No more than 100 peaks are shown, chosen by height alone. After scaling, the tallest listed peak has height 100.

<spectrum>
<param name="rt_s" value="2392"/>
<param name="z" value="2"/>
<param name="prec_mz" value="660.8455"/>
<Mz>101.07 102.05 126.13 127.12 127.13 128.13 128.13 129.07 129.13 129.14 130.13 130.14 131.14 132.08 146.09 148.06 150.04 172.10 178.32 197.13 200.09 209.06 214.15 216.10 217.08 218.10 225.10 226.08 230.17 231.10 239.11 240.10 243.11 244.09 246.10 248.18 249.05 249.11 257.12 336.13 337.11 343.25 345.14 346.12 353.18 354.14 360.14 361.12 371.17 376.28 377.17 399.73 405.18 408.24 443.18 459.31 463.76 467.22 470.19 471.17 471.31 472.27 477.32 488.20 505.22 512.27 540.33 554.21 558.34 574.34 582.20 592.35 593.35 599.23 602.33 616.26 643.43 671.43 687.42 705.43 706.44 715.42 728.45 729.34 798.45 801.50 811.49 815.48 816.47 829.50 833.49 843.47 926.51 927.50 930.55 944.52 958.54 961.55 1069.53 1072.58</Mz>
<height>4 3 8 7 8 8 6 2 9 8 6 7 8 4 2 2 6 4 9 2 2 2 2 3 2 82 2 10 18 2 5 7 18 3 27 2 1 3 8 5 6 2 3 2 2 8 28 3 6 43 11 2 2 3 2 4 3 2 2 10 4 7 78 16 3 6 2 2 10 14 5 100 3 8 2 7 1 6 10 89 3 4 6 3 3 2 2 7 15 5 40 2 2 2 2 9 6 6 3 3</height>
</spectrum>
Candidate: (tmt)-LQSIGTENTE, 0.90
Elemental formula: C52[13C]4H94N13[15N]O22
Mass error: -0.5 ppm
Explained intensity: 17%
Measured neutral mass: 1319.676 Da
Cleavage: one end was not made by the enzyme
Order not fixed by the main ion series: none
Fragment assignments: Imm-Q = 101.07, Imm-E = 102.05, tag reporter = 126.13, tag reporter = 127.12, tag reporter = 127.13, tag reporter = 128.13, tag reporter = 128.13, tag reporter = 129.13, tag reporter = 129.14, tag reporter = 130.13, tag reporter = 130.14, tag reporter = 131.14, y1 = 148.06, intact tag = 230.17, y2-H2O = 231.10, y2 = 249.11, b1 = 343.25, y3-H2O = 345.14, y3-NH3 = 346.12, b2 = 471.31, b3-H2O = 540.33, b3 = 558.34, a4 = 643.43, b4 = 671.43, b5 = 728.45, a6 = 801.50, b6-H2O = 811.49, b6 = 829.50, a7 = 930.55, b7 = 958.54, b8 = 1072.58

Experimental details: Species of origin: Mus musculus. The sample: strain: C57BL/6J; material: quadriceps muscle; extract: TiO2 phosphopeptide enrichment (acetyl-lysine flow-through); sex: female; mixed groups: young, aged, aged + Corylin, pooled reference. Digestion enzyme: trypsin. The instrument used was Orbitrap Fusion Lumos.